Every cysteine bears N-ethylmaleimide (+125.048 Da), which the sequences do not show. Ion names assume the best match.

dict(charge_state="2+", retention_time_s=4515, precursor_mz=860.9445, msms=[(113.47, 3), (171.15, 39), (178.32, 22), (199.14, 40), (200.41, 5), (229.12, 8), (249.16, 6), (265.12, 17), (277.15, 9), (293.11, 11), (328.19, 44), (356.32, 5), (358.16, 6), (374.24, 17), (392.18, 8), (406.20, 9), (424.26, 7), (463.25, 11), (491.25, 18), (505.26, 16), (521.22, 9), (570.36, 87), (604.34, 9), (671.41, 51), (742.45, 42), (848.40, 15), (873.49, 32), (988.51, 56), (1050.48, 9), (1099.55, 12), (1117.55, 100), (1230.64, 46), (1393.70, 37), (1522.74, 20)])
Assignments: 171.15 a2, 199.14 b2, 229.12 internal VE, 249.16 internal YL-CO, 265.12 internal EY-CO, 277.15 internal YL, 293.11 internal EY, 328.19 b3, 358.16 internal LED, 374.24 y3, 392.18 internal VEY, 406.20 internal EYL, 424.26 internal PVNL, 463.25 a4, 491.25 b4, 505.26 internal VEYL, 521.22 internal YLED, 570.36 y5, 604.34 b5, 671.41 y6, 742.45 y7, 848.40 b7, 873.49 y8, 988.51 y9, 1050.48 b9, 1099.55 y10-H2O, 1117.55 y10, 1230.64 y11, 1393.70 y12, 1522.74 y13
Proposed peptide: VVEYLEDMATPVNLK (near certain, 99%)
Modified residues: none
Molecular formula: C77H125N17O25S
Calculated mass: 1719.8753 Da
Neutral mass: 1719.874 Da
Residues whose order the peaks leave open: P11-V12, N13-K15

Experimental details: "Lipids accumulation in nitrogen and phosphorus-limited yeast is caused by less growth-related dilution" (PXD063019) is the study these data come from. The study covers Yarrowia lipolytica and Rhodotorula toruloides. Sample details: strain: IFO0880; material: cells; method: label-free data-dependent acquisition, Orbitrap Fusion Lumos. Proteins were subjected to digestion with trypsin. Fragmentation by HCD.